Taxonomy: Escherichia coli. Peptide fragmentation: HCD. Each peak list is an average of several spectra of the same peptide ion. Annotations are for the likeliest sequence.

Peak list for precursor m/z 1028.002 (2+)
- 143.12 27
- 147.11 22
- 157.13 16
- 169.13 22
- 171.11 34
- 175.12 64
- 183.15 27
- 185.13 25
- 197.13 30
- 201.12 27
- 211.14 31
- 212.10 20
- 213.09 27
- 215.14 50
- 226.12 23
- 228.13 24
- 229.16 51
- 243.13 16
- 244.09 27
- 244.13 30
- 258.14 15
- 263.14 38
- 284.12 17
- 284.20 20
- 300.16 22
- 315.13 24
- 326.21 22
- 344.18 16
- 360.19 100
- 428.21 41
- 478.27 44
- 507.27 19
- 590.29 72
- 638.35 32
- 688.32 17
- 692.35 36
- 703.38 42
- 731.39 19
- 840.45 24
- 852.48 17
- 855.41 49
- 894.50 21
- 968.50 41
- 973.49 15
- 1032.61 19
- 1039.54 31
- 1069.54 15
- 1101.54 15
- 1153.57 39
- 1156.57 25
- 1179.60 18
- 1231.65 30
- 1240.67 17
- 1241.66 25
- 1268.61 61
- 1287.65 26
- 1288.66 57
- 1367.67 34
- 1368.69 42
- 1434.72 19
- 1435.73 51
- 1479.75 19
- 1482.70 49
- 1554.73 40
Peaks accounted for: 175.12 y1 +R | 360.19 y3 +GQ | 507.27 y4 +F | 692.35 y6 +NA | 855.41 y7 +Y | 968.50 y8 +L | 1039.54 y9 +A | 1153.57 y10 +N | 1268.61 y11 +D | 1367.67 y12 +V | 1482.70 y13 +D | 171.11 b2 +LG | 284.20 b3 +I | 143.12 a2 | 258.14 int. GIS | 1368.69 y12 M+1
Possible peptides: {"LGISMADVDNALYNAFGQR": "99%"}
Elemental formula: C89H139N25O29S; Monoisotopic mass: 2053.9891 Da; Intensity explained: 33%; Cleavages seen: 13 of 18; Protein's organism: Escherichia coli; Residues whose order the peaks leave open: L1-G2, S4-A6, N14-A15, G17-Q18